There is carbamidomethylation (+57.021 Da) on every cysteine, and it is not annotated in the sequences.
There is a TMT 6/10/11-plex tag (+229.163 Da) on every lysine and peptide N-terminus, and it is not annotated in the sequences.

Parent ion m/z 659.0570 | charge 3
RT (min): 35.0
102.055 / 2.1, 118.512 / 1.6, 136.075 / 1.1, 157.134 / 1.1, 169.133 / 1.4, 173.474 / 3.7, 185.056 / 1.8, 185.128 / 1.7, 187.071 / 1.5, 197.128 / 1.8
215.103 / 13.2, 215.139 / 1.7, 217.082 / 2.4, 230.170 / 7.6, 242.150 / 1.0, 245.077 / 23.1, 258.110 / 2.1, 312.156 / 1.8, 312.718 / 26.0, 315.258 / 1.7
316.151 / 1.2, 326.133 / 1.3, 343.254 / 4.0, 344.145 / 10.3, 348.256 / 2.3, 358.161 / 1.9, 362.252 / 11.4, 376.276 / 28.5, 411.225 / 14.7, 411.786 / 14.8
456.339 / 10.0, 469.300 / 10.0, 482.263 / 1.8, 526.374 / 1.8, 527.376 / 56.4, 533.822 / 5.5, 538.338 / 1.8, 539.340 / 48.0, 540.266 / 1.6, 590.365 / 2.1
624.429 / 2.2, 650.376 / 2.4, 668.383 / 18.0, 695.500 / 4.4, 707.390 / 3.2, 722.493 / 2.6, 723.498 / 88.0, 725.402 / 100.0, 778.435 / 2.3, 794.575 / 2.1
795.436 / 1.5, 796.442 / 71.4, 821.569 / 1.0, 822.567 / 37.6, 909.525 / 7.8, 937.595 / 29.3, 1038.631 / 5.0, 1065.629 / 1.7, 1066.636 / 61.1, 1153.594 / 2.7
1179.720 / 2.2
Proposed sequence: IIAPVVDEIAGEYK (confidence 99%)
Formula: C86[13C]8H153N17[15N]2O26 | Calculated monoisotopic mass: 1974.1443 Da | Matched intensity: 87% | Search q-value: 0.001 | From protein: Thioredoxin M-type, chloroplastic (TRXM, P23400) | Species: Chlamydomonas reinhardtii | Order not fixed by the main ion series: none
What each peak is: 102.06 immonium E, 136.08 immonium Y, 157.13 IA-CO internal, 169.13 PV-CO internal, 185.13 IA internal, 187.07 GE internal, 197.13 PV internal, 215.10 VD internal, 217.08 DE-CO internal, 230.17 intact tag, 242.15 IAG internal, 245.08 DE internal, 258.11 AGE internal, 315.26 a1, 326.13 VDE-H2O internal, 343.25 b1, 344.15 VDE internal, 358.16 DEI internal, 376.28 y1, 411.23 PVVD internal, 456.34 b2, 527.38 b3, 539.34 y2, 540.27 PVVDE internal, 624.43 b4, 650.38 y3-H2O, 668.38 y3, 695.50 a5, 707.39 y4-H2O, 723.50 b5, 725.40 y4, 778.44 y5-H2O, 794.58 a6, 796.44 y5, 822.57 b6, 909.53 y6, 937.60 b7, 1066.64 b8, 1153.59 y8, 1179.72 b9

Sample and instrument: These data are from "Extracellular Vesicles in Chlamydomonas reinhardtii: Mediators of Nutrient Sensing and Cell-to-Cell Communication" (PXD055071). The sample is from Chlamydomonas reinhardtii. The sample: material: extracellular vesicles from culture medium. Enzyme: trypsin. MS/MS on Orbitrap Fusion, fragmentation by HCD.